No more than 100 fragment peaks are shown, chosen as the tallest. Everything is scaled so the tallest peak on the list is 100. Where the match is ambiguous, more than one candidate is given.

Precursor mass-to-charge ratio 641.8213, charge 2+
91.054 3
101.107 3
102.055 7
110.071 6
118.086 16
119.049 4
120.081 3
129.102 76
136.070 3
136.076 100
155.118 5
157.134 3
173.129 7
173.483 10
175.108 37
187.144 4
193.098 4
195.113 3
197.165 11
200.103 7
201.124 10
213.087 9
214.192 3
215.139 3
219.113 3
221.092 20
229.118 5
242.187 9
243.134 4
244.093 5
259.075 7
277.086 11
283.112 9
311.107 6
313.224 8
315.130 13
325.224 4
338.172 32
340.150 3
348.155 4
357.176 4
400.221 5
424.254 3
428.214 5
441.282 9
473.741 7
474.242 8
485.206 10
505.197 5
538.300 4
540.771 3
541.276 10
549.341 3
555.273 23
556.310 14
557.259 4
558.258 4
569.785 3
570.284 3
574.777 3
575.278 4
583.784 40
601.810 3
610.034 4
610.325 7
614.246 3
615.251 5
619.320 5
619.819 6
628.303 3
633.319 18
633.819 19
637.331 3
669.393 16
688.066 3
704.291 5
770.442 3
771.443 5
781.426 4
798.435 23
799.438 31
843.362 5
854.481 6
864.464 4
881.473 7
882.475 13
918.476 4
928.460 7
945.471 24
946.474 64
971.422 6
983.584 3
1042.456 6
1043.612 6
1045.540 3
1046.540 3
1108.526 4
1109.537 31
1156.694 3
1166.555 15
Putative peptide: KIAQDLEM[Oxidation]YGV 99%
Molecular formula: C56H91N13O19S
Precursor mass error: +0.4 ppm
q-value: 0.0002
Residues the ladder does not order: K1-I2
Annotation:
118.086 → y(1)
175.108 → y(2)
338.172 → y(3)
485.206 → y(4)
614.246 → y(5)
242.187 → b(2)
313.224 → b(3)
441.282 → b(4)
556.310 → b(5)
669.393 → b(6)
798.435 → b(7)
945.471 → b(8)
1108.526 → b(9)
424.254 → b(4)-NH3
538.300 → b(5)-H2O
881.473 → b(8)-CH4SO
101.107 → a(1)
214.192 → a(2)
770.442 → a(7)
315.130 → int(AQD)
357.176 → int(QDL)
428.214 → int(IAQD)
505.197 → int(DLEM[Oxidation])
102.055 → imm E
136.076 → imm Y

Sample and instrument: Sample species: Homo sapiens. Experimental condition: run type: fraction series; strain: SK-N-MC expressing HLA-A*02:01; material: cells; health: Ewing sarcoma; treatment: interferon gamma; dose: 100 IU/mL; time: 24 h; extract: HLA class I peptides (bb7.2 immunoprecipitation); fraction: 3. Enzyme: none (no digestion step). Mass spectrometer: Orbitrap Fusion. Fragmentation method: HCD.